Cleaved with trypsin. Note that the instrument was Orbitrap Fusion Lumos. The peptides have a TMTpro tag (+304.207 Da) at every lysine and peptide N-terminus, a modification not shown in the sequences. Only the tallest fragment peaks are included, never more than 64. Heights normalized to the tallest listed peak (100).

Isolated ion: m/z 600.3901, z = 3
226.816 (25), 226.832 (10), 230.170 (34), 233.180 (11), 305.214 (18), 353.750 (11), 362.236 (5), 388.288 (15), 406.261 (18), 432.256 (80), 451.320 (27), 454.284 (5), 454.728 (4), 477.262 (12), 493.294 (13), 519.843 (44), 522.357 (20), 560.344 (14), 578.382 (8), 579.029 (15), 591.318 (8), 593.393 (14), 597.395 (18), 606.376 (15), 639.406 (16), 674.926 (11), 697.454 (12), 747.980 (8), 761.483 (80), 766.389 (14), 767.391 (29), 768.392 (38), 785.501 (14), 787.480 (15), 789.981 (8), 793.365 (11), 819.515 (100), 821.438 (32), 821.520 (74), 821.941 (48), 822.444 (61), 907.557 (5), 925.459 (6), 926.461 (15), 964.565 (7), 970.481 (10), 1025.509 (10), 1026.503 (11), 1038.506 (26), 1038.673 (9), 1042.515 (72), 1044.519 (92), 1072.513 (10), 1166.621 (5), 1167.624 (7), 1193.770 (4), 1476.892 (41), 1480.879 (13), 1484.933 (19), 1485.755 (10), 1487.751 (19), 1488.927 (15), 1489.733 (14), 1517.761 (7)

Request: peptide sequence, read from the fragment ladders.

The neutral mass of the precursor (m/z 600.3901, 3+) is 1798.148 Da.

The y series goes from the C-terminus, and its starting value is water plus a proton (19.018):
y1 451.320: +432.302 = K(+304.21)
y2 522.357: +71.037 = A
y3 593.393: +71.036 = A
y5 761.483: +168.090 = tentatively A + P, order unknown
Step from the last y ion to MH+: 1037.67 = a gap, left open

Start at 1.007 (a proton) and follow the b series from the N-terminus:
b1 406.261: +405.254 = T with the terminal +304.21
b2 493.294: +87.033 = S
b3 606.376: +113.082 = L/I
b4 1038.673: +432.297 = K(+304.21)

Sequence with mass gaps: TSLK[gap 168.090]AAK. I and L are not distinguished.

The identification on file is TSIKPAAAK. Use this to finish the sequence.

168.090 Da is PA, whose residues add up to 168.090.
Peptide mass: 1798.150 Da (calculated).

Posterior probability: 0.99
Assignments:
305.214  tag ion
406.261  b1
451.320  y1
493.294  b2
519.843  b4(2+)
522.357  y2
578.382  a3
593.393  y3
597.395  y6(2+)
606.376  b3
639.406  b7(2+)
674.926  b8(2+)
697.454  y8(2+)
761.483  y5
1038.673  b4